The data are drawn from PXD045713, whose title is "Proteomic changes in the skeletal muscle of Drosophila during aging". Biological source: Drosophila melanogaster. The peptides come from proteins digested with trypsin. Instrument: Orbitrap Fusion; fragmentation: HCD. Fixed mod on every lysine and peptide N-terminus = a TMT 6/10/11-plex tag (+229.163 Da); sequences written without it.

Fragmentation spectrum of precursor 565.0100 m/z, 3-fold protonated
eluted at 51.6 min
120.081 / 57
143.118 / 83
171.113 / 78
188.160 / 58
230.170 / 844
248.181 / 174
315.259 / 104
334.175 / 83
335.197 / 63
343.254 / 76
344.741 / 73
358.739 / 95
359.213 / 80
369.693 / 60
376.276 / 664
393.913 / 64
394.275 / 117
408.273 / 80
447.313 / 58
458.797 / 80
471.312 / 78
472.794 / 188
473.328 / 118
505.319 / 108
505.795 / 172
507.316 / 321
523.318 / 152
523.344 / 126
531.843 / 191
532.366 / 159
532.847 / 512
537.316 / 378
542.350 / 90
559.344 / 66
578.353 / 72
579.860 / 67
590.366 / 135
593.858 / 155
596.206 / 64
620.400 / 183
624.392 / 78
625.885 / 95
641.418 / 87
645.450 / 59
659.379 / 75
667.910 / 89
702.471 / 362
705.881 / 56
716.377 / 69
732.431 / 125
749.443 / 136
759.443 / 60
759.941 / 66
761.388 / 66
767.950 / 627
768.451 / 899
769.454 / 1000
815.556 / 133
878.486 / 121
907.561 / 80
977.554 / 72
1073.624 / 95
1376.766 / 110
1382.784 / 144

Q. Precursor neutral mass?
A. That works out to 1692.008 Da: (m/z − 1.00728) × 3.

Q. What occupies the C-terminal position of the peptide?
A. Lysine, K.

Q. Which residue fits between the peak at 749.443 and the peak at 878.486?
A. The step is 129.043; glutamate (E) has residue mass 129.043 and matches it.

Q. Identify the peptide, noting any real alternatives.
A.
#1 EKVEEIMK | 99%

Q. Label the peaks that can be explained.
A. 230.170 intact tag, 358.739 b2++, 359.213 b1, 376.276 y1, 408.273 b3++, 472.794 b4++, 507.316 y2, 537.316 b5++, 593.858 b6++, 620.400 y3, 659.379 b7++, 667.910 y7++, 749.443 y4, 878.486 y5, 977.554 y6, 1073.624 b5

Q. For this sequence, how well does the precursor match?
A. The error is -1.1 ppm relative to the theoretical m/z of 565.0106.

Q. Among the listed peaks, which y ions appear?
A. y1, y2, y3, y4, y5, y6 and y7.